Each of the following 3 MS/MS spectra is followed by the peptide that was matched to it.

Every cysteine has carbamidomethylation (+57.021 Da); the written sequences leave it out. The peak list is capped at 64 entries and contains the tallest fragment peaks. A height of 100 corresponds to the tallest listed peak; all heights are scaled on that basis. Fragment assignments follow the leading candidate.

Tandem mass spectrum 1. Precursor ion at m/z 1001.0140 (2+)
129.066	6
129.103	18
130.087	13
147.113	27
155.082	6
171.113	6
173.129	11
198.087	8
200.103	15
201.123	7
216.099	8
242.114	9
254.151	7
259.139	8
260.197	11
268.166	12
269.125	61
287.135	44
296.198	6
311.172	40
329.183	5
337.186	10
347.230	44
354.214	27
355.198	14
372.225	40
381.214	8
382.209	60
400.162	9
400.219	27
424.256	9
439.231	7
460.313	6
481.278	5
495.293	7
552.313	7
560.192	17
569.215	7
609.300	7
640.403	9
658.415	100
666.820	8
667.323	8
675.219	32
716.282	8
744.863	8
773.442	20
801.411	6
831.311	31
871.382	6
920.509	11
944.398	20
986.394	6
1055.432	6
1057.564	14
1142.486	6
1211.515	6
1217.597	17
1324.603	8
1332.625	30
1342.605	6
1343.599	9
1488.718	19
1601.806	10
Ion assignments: 147.113: y1, 260.197: y2, 347.230: y3, 460.313: y4, 658.415: y6, 773.442: y7, 920.509: y8, 1057.564: y9, 1217.597: y10, 609.300: y10^2+, 1332.625: y11, 666.820: y11^2+, 1488.718: y13, 744.863: y13^2+, 1601.806: y14, 801.411: y14^2+, 129.066: b2, 200.103: b3, 287.135: b4, 400.219: b5, 1343.599: b13, 129.103: y1-18, 130.087: y1-17, 640.403: y6-18, 269.125: b4-18, 382.209: b5-18, 495.293: b6-18, 552.313: b7-18, 259.139: a4, 372.225: a5, 171.113: int(IG), 173.129: int(SI-28), 198.087: int(GAS-18), 201.123: int(SI), 216.099: int(GAS), 329.183: int(GASI), 400.162: int(HFD), 560.192: int(N(deam)CHF), 667.323: y11^2+ iso1
Peptide call: AGASIIGVN(deam)CHFDPTISLK
Match probability: 0.99
Modified residues: deamidation on N9
Share of listed intensity explained: 71%

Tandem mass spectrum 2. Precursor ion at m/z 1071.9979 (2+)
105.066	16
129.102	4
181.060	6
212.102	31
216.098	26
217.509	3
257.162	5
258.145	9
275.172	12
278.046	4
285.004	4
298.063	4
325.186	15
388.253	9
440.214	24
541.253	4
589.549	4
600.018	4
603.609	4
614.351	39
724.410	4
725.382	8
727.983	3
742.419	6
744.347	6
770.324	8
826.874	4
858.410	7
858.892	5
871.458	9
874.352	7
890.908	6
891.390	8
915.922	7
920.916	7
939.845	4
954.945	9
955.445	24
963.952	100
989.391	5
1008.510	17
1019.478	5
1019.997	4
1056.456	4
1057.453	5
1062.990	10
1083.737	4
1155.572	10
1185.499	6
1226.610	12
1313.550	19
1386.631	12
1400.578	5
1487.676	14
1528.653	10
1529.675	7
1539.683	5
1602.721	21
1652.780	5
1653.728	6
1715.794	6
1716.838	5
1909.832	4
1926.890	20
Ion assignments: 275.172: y2, 388.253: y3, 614.351: y5, 742.419: y6, 871.458: y7, 1008.510: y8, 1155.572: y9, 1226.610: y10, 1386.631: y11, 1487.676: y12, 744.347: y12^2+, 1602.721: y13, 1715.794: y14, 858.410: y14^2+, 1926.890: y16, 963.952: y16^2+, 216.098: b2, 1400.578: b12, 1528.653: b13, 129.102: y1-18, 257.162: y2-18, 258.145: y2-17, 724.410: y6-18, 725.382: y6-17, 954.945: y16-18^2+, 955.445: y16-17^2+, 1019.478: y17-17^2+, 1062.990: p-17^2+, 212.102: int(PN), 325.186: int(PNL), 440.214: int(PNLD)
Peptide call: SQPNLDTCAFHEQPELQK selected as M+1
Match probability: 0.90
Modified residues: only the fixed ones
Share of listed intensity explained: 72%

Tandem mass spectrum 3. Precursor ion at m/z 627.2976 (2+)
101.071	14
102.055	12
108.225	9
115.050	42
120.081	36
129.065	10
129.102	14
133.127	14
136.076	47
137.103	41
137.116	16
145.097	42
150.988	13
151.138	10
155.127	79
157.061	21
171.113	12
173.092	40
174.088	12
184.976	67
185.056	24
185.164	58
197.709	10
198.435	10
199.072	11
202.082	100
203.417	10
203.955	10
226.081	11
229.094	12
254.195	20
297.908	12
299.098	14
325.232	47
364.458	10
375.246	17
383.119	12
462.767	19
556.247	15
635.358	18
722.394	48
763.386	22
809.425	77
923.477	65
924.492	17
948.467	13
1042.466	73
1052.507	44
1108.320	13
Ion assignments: 635.358: y5, 722.394: y6, 809.425: y7, 923.477: y8, 1052.507: y9, 202.082: b2, 129.102: y1-18, 185.056: b2-17, 174.088: a2, 102.055: imm(E), 120.081: imm(F)
Peptide call: NSENSSFLPMK
Match probability: 0.99
Modified residues: none
Share of listed intensity explained: 33%

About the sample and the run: Material from Homo sapiens was analysed. Digest: trypsin. Ion dissociation was performed by HCD.